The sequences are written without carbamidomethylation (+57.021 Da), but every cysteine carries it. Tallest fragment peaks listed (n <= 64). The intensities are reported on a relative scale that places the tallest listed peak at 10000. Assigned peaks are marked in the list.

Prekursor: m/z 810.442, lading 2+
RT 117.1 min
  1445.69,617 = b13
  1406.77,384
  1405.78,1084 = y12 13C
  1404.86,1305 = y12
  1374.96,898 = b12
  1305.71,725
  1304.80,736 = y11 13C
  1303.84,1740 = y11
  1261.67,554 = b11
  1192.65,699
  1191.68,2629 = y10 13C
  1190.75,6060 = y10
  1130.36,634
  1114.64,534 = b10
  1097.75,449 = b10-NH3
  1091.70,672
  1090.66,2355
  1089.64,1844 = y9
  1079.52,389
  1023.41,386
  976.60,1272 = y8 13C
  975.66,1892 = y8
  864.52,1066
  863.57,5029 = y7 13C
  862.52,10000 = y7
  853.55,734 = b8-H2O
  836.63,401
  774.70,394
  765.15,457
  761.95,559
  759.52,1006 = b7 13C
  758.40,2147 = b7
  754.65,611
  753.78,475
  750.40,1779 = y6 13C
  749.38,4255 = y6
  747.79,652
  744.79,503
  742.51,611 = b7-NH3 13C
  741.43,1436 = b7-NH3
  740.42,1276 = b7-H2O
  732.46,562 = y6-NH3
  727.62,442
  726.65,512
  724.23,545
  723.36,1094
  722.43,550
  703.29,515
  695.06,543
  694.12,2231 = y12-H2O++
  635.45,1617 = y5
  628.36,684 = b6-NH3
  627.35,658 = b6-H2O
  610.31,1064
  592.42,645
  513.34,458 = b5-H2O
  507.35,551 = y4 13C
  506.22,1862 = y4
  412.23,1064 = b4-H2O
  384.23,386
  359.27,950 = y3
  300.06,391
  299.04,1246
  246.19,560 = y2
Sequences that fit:
1. SQTITNIINEFLAR: very strong
Intensity explained: 76%
Bonds covered: 12 of 13
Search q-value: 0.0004
Source protein: RAP domain-containing protein (mhp067, Q601Y4)
Position in protein: 346-359
Precursor neutral mass: 1618.869 Da

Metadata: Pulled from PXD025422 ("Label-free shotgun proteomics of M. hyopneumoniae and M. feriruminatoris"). The study covers Mesomycoplasma hyopneumoniae 232 and Mycoplasma feriruminatoris. The proteins had been digested by trypsin. The spectra come from LTQ Orbitrap Velos, and fragmentation was by CID. The fragment scans are low resolution (about ±0.5 m/z).